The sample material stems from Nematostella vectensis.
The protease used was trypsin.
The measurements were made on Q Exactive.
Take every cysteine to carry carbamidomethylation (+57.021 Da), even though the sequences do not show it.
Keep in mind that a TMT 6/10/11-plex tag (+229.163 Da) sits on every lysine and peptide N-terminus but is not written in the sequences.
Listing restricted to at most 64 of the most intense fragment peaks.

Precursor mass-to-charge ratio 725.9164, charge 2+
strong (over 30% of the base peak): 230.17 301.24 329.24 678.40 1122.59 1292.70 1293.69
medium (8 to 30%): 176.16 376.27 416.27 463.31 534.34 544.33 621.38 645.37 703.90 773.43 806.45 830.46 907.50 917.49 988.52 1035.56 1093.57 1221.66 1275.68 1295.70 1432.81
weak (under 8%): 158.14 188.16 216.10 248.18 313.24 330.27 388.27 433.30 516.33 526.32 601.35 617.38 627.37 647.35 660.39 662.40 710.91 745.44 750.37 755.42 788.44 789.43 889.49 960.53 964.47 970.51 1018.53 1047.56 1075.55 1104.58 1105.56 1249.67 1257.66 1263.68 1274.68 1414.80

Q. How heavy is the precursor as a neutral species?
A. First m/z − 1.00728, then × 2: 1449.818 Da.

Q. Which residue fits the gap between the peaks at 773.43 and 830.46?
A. Observed 57.03, residue mass 57.02, matched to glycine (G).

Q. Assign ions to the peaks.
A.
* 376.27 = y(1)
* 463.31 = y(2)
* 534.34 = y(3)
* 621.38 = y(4)
* 678.40 = y(5)
* 806.45 = y(6)
* 907.50 = y(7)
* 1035.56 = y(8)
* 1122.59 = y(9)
* 329.24 = b(1)
* 416.27 = b(2)
* 544.33 = b(3)
* 645.37 = b(4)
* 773.43 = b(5)
* 830.46 = b(6)
* 917.49 = b(7)
* 988.52 = b(8)
* 1075.55 = b(9)
* 660.39 = y(5)-18
* 788.44 = y(6)-18
* 789.43 = y(6)-17
* 889.49 = y(7)-18
* 1018.53 = y(8)-17
* 1104.58 = y(9)-18
* 1105.56 = y(9)-17
* 526.32 = b(3)-18
* 627.37 = b(4)-18
* 755.42 = b(5)-18
* 970.51 = b(8)-18
* 301.24 = a(1)
* 388.27 = a(2)
* 516.33 = a(3)
* 617.38 = a(4)
* 745.44 = a(5)
* 960.53 = a(8)
* 1047.56 = a(9)
* 216.10 = internal SQ
* 230.17 = tag ion

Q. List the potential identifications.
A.
- VSQTQGSASK: confident

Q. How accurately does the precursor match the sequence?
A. The error is -0.7 ppm relative to the theoretical m/z of 725.9169.